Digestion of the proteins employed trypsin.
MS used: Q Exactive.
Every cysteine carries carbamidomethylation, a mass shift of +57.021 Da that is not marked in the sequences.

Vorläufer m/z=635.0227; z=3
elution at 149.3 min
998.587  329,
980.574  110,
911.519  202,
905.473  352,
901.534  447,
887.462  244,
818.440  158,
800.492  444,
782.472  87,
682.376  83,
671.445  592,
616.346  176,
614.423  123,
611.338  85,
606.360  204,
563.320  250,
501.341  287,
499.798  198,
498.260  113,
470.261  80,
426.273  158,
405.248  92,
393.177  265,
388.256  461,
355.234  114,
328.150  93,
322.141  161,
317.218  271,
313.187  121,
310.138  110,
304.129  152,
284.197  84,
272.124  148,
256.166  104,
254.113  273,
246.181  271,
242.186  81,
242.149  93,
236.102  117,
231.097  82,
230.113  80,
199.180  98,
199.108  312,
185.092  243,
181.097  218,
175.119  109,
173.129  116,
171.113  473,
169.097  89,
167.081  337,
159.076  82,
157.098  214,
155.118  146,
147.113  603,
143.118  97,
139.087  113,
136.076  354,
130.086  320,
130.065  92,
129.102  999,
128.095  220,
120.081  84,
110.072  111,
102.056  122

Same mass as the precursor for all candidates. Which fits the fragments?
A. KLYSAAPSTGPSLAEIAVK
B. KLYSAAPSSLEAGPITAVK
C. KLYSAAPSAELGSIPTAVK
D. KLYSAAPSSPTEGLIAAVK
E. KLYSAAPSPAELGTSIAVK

The peptide is KLYSAAPSSPTEGLIAAVK (D). Count the b and y ions that match: 7 for A, 10 for B, 7 for C, 16 for D and 7 for E.

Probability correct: 0.99
What each peak is:
m/z 129.10: y1-H2O
m/z 147.11: y1
m/z 671.45: y7
m/z 171.11: internal GL
m/z 388.26: y4
m/z 901.53: y9
m/z 800.49: y8
m/z 136.08: imm Y
m/z 905.47: b9
m/z 167.08: internal PS-H2O
m/z 998.59: y10
m/z 130.09: y1-NH3
m/z 199.11: internal PT
m/z 501.34: y5
m/z 254.11: internal PSS-H2O
m/z 246.18: y2
m/z 317.22: y3
m/z 393.18: internal YSAA
m/z 563.32: b5
m/z 887.46: b9-H2O
m/z 185.09: internal PS
m/z 181.10: internal PT-H2O
m/z 157.10: internal PS-CO
m/z 499.80: y10++
m/z 616.35: b6-H2O
m/z 322.14: internal YSA
m/z 818.44: b8
m/z 304.13: internal YSA-H2O
m/z 272.12: internal PSS
m/z 614.42: y6
m/z 102.06: imm E
m/z 355.23: internal GLIA
m/z 310.14: internal PTE-H2O
m/z 980.57: y10-H2O
m/z 256.17: internal IAA
m/z 143.12: internal GL-CO
m/z 328.15: internal PTE
m/z 242.15: internal AAV
m/z 405.25: b3
m/z 169.10: internal AP
m/z 782.47: y8-H2O
m/z 611.34: internal PTEGLI
m/z 284.20: internal GLI
m/z 231.10: internal TE
m/z 159.08: internal SA
m/z 242.19: b2
m/z 230.11: internal SAA